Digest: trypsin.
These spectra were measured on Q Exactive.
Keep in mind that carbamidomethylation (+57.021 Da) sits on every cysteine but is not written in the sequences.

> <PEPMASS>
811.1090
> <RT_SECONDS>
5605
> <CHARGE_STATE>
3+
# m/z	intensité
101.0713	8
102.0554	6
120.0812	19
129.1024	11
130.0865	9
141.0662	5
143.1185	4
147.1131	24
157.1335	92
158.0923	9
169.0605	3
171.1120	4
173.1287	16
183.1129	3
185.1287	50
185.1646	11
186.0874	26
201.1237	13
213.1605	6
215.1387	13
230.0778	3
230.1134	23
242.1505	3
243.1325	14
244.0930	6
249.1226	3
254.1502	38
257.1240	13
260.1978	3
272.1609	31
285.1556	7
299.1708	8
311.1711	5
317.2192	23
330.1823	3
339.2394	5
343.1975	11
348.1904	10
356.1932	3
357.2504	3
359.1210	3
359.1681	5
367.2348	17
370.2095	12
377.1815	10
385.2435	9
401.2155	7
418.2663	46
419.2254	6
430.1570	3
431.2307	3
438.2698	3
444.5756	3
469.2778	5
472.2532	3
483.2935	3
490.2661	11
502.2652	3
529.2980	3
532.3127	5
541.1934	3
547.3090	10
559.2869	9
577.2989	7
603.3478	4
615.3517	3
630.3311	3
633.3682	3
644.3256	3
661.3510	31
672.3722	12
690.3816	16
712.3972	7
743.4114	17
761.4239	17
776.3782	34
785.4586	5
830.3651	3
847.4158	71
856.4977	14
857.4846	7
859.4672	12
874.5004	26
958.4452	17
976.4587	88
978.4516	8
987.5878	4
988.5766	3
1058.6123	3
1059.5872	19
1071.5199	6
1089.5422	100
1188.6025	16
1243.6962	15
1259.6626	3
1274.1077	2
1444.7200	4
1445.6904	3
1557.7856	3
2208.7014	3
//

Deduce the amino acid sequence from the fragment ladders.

Since the precursor at m/z 811.1090 has charge 3+, its neutral mass is 2430.305 Da.

y series, read from the C-terminus, beginning at water plus a proton (19.018):
y1 147.1131: +128.0953 = K
y2 260.1978: +113.0847 = L/I
y3 317.2192: +57.0214 = G
y4 418.2663: +101.0471 = T
y5 547.3090: +129.0427 = E
y6 661.3510: +114.0420 = N
y7 776.3782: +115.0272 = D
y8 847.4158: +71.0376 = A
y9 976.4587: +129.0429 = E
y10 1089.5422: +113.0835 = L/I
y11 1188.6025: +99.0603 = V
y? 1444.7200: +256.1175 = a gap consistent with Q + Q
Gap between the last y ion and the whole peptide (MH+): 986.59 = a stretch that the mass alone does not identify

b ions: N-terminus first, starting mass one proton (1.007):
b2 185.1287: +184.1214 = tentatively A + L/I, order unknown
b3 272.1609: +87.0322 = S
b4 385.2435: +113.0826 = L/I
b5 532.3127: +147.0692 = F
b6 633.3682: +101.0555 = T
b7 761.4239: +128.0557 = Q
b8 874.5004: +113.0765 = L/I
b9 987.5878: +113.0874 = L/I
b10 1058.6123: +71.0245 = A
b12 1243.6962: +185.0839 = tentatively A + N, or G + Q, order unknown

That gives [184.1214 Da]SLFTQLLA[185.0839 Da]VLEADNETGLK; these steps do not settle the rest. Mass does not tell L from I, so L stands for either.

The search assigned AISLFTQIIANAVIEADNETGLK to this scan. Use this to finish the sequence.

- AI: calculated 184.121, observed 184.1214
- NA: calculated 185.080, observed 185.0839
Peptide mass: 2430.301 Da (calculated).

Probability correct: 99%
Identified fragments:
imm. Q 101.0713
imm. E 102.0554
imm. F 120.0812
y1-H2O 129.1024
y1-NH3 130.0865
int(AV-CO) 143.1185
y1 147.1131
a2 157.1335
int(AN-CO) 158.0923
int(AV) 171.1120
b2 185.1287
int(VI-CO) 185.1646
int(AN) 186.0874
y4-NH3^2+ 201.1237
int(VI) 213.1605
int(IE-CO) 215.1387
int(DN) 230.0778
int(TQ) 230.1134
int(QI) 242.1505
int(IE) 243.1325
int(NE) 244.0930
int(FT) 249.1226
b3-H2O 254.1502
int(ANA) 257.1240
y2 260.1978
b3 272.1609
int(NAV) 285.1556
int(IAN) 299.1708
y3 317.2192
int(SLF-H2O) 330.1823
int(TQI) 343.1975
int(SLF) 348.1904
int(ANAV) 356.1932
a4 357.2504
int(DNE) 359.1210
b4-H2O 367.2348
int(IANA) 370.2095
int(FTQ) 377.1815
b4 385.2435
y4 418.2663
int(EADN) 430.1570
int(LFTQ) 490.2661
y5-H2O 529.2980
b5 532.3127
y5 547.3090
b6-H2O 615.3517
y12^2+ 630.3311
b6 633.3682
y6-NH3 644.3256
y6 661.3510
b7-H2O 743.4114
b7 761.4239
y7 776.3782
y8 847.4158
b8-H2O 856.4977
b8-NH3 857.4846
b8 874.5004
y9-H2O 958.4452
y9 976.4587
b9 987.5878
b10 1058.6123
y10-H2O 1071.5199
y10 1089.5422
y11 1188.6025
b12 1243.6962
y12 1259.6626
y14 1444.7200